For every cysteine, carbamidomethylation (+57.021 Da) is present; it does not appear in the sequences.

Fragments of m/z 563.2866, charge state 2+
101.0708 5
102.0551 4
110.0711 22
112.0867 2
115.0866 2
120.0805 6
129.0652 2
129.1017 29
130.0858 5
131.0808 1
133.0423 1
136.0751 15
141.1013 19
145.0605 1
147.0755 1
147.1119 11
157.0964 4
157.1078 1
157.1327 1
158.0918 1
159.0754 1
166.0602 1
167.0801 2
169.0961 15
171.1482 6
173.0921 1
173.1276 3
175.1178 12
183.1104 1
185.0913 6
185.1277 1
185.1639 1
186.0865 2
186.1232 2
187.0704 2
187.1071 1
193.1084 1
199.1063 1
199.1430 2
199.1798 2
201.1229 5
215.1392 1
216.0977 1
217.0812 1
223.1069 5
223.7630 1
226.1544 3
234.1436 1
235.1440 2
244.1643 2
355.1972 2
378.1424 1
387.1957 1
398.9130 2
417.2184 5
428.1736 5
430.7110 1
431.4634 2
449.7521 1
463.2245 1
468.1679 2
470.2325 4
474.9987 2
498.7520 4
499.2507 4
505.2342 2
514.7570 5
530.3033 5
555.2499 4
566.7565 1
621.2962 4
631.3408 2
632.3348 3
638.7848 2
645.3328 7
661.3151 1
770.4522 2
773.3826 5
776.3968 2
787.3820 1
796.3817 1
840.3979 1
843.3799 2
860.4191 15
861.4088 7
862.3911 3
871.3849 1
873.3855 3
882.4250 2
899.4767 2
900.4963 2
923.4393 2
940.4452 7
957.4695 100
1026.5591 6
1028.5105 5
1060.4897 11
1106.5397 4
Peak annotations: y1 +R at 175.1178 | y3 +NQ at 417.2184 | y4 +L at 530.3033 | y5 +D at 645.3328 | y6 +Q at 773.3826 | y6^2+ at 387.1957 | y7 +S at 860.4191 | y7^2+ at 430.7110 | y8 +P at 957.4695 | y9 +A at 1028.5105 | y9^2+ at 514.7570 | b2 +PA at 169.0961 | y1-18 at 157.1078 | y1-17 at 158.0918 | y7-17 at 843.3799 | y8-17 at 940.4452 | y8-18^2+ at 470.2325 | b5-18 at 463.2245 | a2 at 141.1013 | int(PS-28) at 157.0964 | int(PS-18) at 167.0801 | int(PS) at 185.0913 | int(SQ) at 216.0977 | int(PSQD) at 428.1736 | imm. Q at 101.0708 | imm. R-17 at 112.0867
Interpretation: PAPSQDLNQR - 0.99
PTMs: none
Molecular formula: C46H76N16O17
Calculated mass: 1124.5574 Da
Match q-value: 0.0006
Protein: Solute carrier family 38 member 10 (SLC38A10, Q9HBR0)
Residues: 792-801
Taxon: Homo sapiens
Measured neutral mass: 1124.559 Da
Order not shown by the fragments: N8-Q9

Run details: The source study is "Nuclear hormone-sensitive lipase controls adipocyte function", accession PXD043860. Biological source: Homo sapiens. The proteins were cleaved with trypsin. Mass spectrometer used: Q Exactive. Note that fragments of known charge are reported as if singly charged.